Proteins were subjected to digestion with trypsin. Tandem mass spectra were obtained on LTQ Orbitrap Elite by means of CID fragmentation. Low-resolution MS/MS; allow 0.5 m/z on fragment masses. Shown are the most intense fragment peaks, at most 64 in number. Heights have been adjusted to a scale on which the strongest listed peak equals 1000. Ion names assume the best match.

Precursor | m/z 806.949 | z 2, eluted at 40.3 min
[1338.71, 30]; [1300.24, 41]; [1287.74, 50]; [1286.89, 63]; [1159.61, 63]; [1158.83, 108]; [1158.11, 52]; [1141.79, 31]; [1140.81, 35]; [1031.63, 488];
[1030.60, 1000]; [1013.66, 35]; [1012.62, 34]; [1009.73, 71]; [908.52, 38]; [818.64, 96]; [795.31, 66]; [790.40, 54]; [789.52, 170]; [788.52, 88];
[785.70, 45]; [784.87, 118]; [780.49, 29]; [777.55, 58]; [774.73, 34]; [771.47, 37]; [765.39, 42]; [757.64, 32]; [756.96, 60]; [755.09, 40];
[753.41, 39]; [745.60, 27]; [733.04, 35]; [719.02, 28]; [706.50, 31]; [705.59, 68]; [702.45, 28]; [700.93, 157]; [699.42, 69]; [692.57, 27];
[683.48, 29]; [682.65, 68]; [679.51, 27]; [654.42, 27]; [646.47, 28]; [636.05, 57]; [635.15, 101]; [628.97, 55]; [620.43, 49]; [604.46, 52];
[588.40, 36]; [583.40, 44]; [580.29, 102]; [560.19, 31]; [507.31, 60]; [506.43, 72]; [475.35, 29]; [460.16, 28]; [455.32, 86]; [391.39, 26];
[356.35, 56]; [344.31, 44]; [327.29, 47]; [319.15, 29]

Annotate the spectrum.
1030.60,y9
1031.63,y9 M+1
1158.83,y10
580.29,y10^2
635.15,y11-H2O^2
818.64,y7
455.32,b4
1009.73,b9
705.59,y6
1286.89,y11
777.55,b7-H2O
356.35,y3-H2O
604.46,y5
1287.74,y11 M+1
327.29,b3
583.40,b5
908.52,b8
1013.66,y9-NH3
1140.81,y10-H2O
1012.62,y9-H2O
706.50,y6 M+1

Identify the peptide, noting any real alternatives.
1. VNLQKPDITTEQVK: very high

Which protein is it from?
Vancomycin resistance protein, vanW family (SAMEA1402366_00956, A0AB74R0P6), residues 208 to 221 (not unique: other genes encoding it, 5).

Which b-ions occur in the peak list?
b3, b4, b5, b8 and b9.

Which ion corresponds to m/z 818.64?
The peak at m/z 818.64 comes from y7, that is, the last 7 residues (ITTEQVK), charge 1+.